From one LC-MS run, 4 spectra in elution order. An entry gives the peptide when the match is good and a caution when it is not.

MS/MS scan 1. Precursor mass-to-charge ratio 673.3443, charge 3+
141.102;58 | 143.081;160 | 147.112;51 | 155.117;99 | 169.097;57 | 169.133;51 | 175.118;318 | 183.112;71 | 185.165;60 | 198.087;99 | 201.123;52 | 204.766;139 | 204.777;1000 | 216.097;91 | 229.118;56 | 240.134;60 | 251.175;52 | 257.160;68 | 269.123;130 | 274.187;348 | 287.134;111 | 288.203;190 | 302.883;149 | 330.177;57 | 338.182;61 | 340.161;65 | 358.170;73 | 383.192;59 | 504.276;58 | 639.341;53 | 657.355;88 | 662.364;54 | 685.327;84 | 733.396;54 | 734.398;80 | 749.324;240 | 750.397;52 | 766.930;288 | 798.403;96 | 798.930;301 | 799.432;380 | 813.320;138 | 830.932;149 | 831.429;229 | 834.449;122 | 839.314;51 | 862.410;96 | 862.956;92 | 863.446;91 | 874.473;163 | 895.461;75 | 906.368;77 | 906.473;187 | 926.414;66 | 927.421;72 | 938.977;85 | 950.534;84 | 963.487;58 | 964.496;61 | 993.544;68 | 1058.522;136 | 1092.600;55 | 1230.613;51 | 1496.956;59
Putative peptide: AASGAPLRPATVLGTM(diox)EMGR [0.20]; or AASGAPLRPATVLGTMEM(diox)GR [0.20]
The peaks do not settle the modification site.
Labelled peaks (first sequence):
141.102;58 [unassigned] | 143.081;160 [b2] | 147.112;51 [unassigned] | 155.117;99 [unassigned] | 169.097;57 [unassigned] | 169.133;51 [unassigned] | 175.118;318 [y1] | 183.112;71 [unassigned] | 185.165;60 [unassigned] | 198.087;99 [unassigned] | 201.123;52 [unassigned] | 204.766;139 [unassigned] | 204.777;1000 [unassigned] | 216.097;91 [unassigned] | 229.118;56 [unassigned] | 240.134;60 [unassigned] | 251.175;52 [unassigned] | 257.160;68 [unassigned] | 269.123;130 [b4-H2O] | 274.187;348 [unassigned] | 287.134;111 [b4] | 288.203;190 [unassigned] | 302.883;149 [unassigned] | 330.177;57 [a5] | 338.182;61 [unassigned] | 340.161;65 [b5-H2O] | 358.170;73 [b5] | 383.192;59 [unassigned] | 504.276;58 [unassigned] | 639.341;53 [unassigned] | 657.355;88 [unassigned] | 662.364;54 [unassigned] | 685.327;84 [unassigned] | 733.396;54 [unassigned] | 734.398;80 [unassigned] | 749.324;240 [unassigned] | 750.397;52 [unassigned] | 766.930;288 [unassigned] | 798.403;96 [unassigned] | 798.930;301 [unassigned] | 799.432;380 [unassigned] | 813.320;138 [y7] | 830.932;149 [y15²⁺] | 831.429;229 [y15²⁺+i] | 834.449;122 [unassigned] | 839.314;51 [unassigned] | 862.410;96 [unassigned] | 862.956;92 [unassigned] | 863.446;91 [unassigned] | 874.473;163 [unassigned] | 895.461;75 [unassigned] | 906.368;77 [unassigned] | 906.473;187 [unassigned] | 926.414;66 [unassigned] | 927.421;72 [unassigned] | 938.977;85 [unassigned] | 950.534;84 [unassigned] | 963.487;58 [unassigned] | 964.496;61 [unassigned] | 993.544;68 [b11] | 1058.522;136 [unassigned] | 1092.600;55 [unassigned] | 1230.613;51 [unassigned] | 1496.956;59 [unassigned]

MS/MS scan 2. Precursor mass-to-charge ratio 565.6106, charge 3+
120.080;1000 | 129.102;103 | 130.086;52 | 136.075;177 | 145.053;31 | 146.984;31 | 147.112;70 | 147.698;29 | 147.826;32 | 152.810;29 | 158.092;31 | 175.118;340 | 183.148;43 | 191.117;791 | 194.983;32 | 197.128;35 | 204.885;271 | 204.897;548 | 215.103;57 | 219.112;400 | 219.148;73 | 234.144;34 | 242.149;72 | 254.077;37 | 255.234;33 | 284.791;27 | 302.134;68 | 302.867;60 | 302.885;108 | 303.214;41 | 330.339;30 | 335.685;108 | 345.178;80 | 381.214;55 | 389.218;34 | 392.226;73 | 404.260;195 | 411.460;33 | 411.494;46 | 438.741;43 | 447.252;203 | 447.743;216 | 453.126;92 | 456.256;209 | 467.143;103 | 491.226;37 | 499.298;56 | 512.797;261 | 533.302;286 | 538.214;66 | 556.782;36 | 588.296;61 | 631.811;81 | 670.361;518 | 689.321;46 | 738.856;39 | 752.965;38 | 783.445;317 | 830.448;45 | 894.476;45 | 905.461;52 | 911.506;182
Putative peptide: AFVDSC(triox)LQLHETKR [0.90]
Theoretical neutral mass: 1693.8094 Da
Matched intensity: 70%
Backbone bonds with an ion: 12 of 13
Taxon: Mus musculus
Labelled peaks:
120.080;1000 [immonium F] | 129.102;103 [unassigned] | 130.086;52 [unassigned] | 136.075;177 [unassigned] | 145.053;31 [unassigned] | 146.984;31 [unassigned] | 147.112;70 [unassigned] | 147.698;29 [unassigned] | 147.826;32 [unassigned] | 152.810;29 [unassigned] | 158.092;31 [y1-NH3] | 175.118;340 [y1] | 183.148;43 [unassigned] | 191.117;791 [a2] | 194.983;32 [unassigned] | 197.128;35 [unassigned] | 204.885;271 [unassigned] | 204.897;548 [unassigned] | 215.103;57 [int VD] | 219.112;400 [b2] | 219.148;73 [unassigned] | 234.144;34 [unassigned] | 242.149;72 [int LQ] | 254.077;37 [unassigned] | 255.234;33 [unassigned] | 284.791;27 [unassigned] | 302.134;68 [int VDS] | 302.867;60 [unassigned] | 302.885;108 [unassigned] | 303.214;41 [y2] | 330.339;30 [unassigned] | 335.685;108 [y5²⁺] | 345.178;80 [unassigned] | 381.214;55 [unassigned] | 389.218;34 [unassigned] | 392.226;73 [y6²⁺] | 404.260;195 [y3] | 411.460;33 [unassigned] | 411.494;46 [unassigned] | 438.741;43 [unassigned] | 447.252;203 [y7-H2O²⁺] | 447.743;216 [y7-NH3²⁺] | 453.126;92 [int VDSC(triox)] | 456.256;209 [y7²⁺] | 467.143;103 [int DSC(triox)L] | 491.226;37 [unassigned] | 499.298;56 [unassigned] | 512.797;261 [y8²⁺] | 533.302;286 [y4] | 538.214;66 [unassigned] | 556.782;36 [unassigned] | 588.296;61 [y9²⁺] | 631.811;81 [y10²⁺] | 670.361;518 [y5] | 689.321;46 [y11²⁺] | 738.856;39 [y12²⁺] | 752.965;38 [unassigned] | 783.445;317 [y6] | 830.448;45 [unassigned] | 894.476;45 [y7-NH3] | 905.461;52 [unassigned] | 911.506;182 [y7]

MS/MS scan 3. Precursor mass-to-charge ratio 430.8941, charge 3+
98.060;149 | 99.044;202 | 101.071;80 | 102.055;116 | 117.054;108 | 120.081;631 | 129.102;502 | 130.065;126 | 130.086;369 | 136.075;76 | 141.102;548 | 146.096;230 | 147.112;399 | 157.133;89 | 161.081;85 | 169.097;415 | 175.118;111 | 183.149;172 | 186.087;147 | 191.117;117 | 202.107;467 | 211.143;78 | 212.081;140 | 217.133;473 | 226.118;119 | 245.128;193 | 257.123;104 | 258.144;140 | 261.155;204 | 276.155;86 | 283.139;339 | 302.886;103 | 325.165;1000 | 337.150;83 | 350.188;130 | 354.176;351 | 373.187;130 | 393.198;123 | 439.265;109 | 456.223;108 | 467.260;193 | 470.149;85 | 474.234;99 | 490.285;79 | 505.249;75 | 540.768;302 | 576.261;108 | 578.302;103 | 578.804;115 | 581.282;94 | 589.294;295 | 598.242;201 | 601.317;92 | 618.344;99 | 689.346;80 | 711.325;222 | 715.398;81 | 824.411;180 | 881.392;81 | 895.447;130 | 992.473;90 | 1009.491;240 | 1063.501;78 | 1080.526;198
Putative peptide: LPANALLGEENK plus a sodium ion in place of a proton (+21.982 Da), site not determined [0.90]
Taxon: Mus musculus
Labelled peaks:
98.060;149 [unassigned] | 99.044;202 [unassigned] | 101.071;80 [unassigned] | 102.055;116 [immonium E] | 117.054;108 [unassigned] | 120.081;631 [unassigned] | 129.102;502 [y1-H2O] | 130.065;126 [unassigned] | 130.086;369 [y1-NH3] | 136.075;76 [unassigned] | 141.102;548 [unassigned] | 146.096;230 [unassigned] | 147.112;399 [y1] | 157.133;89 [unassigned] | 161.081;85 [unassigned] | 169.097;415 [unassigned] | 175.118;111 [unassigned] | 183.149;172 [a2] | 186.087;147 [unassigned] | 191.117;117 [unassigned] | 202.107;467 [unassigned] | 211.143;78 [b2] | 212.081;140 [unassigned] | 217.133;473 [unassigned] | 226.118;119 [unassigned] | 245.128;193 [unassigned] | 257.123;104 [int ANA] | 258.144;140 [unassigned] | 261.155;204 [y2] | 276.155;86 [unassigned] | 283.139;339 [int PAN] | 302.886;103 [unassigned] | 325.165;1000 [unassigned] | 337.150;83 [unassigned] | 350.188;130 [unassigned] | 354.176;351 [int PANA] | 373.187;130 [unassigned] | 393.198;123 [y11³⁺] | 439.265;109 [a5] | 456.223;108 [unassigned] | 467.260;193 [b5] | 470.149;85 [unassigned] | 474.234;99 [unassigned] | 490.285;79 [unassigned] | 505.249;75 [y9²⁺] | 540.768;302 [y10²⁺] | 576.261;108 [unassigned] | 578.302;103 [unassigned] | 578.804;115 [unassigned] | 581.282;94 [unassigned] | 589.294;295 [y11²⁺] | 598.242;201 [y5] | 601.317;92 [unassigned] | 618.344;99 [unassigned] | 689.346;80 [unassigned] | 711.325;222 [y6] | 715.398;81 [unassigned] | 824.411;180 [y7] | 881.392;81 [unassigned] | 895.447;130 [y8] | 992.473;90 [unassigned] | 1009.491;240 [y9] | 1063.501;78 [y10-NH3] | 1080.526;198 [y10]

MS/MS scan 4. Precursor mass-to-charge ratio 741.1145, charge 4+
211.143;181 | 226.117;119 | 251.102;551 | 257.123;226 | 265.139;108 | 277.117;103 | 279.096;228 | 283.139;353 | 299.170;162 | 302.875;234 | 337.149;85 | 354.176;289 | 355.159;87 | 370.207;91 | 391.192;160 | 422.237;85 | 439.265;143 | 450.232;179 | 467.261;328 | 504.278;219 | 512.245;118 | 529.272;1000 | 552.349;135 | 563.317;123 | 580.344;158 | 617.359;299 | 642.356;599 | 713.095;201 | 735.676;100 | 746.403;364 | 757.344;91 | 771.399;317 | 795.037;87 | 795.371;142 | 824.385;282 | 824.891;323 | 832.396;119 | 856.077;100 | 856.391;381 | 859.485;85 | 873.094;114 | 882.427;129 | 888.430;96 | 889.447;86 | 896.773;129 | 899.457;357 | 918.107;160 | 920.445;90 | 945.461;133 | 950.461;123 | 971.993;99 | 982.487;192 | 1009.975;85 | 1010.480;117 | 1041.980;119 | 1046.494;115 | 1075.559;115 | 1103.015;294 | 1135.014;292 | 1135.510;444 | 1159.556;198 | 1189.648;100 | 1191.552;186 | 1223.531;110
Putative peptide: no reliable match

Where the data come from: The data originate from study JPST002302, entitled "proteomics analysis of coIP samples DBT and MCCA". The sample was taken from Mus musculus. Co-immunoprecipitation proteomics from mouse hearts to examine interaction partners of BCKDH complex component DBT and of MCCA in wild type versus mitolnc-deficient mice. Specific antibody pull-downs are compared with IgG control pull-downs, with three biological replicates per group, each analysed as several runs. The sample: genotype: wild type; treatment: IgG control pull-down. Digestion protease: trypsin. MS2 spectra: HCD, acquired on Q Exactive.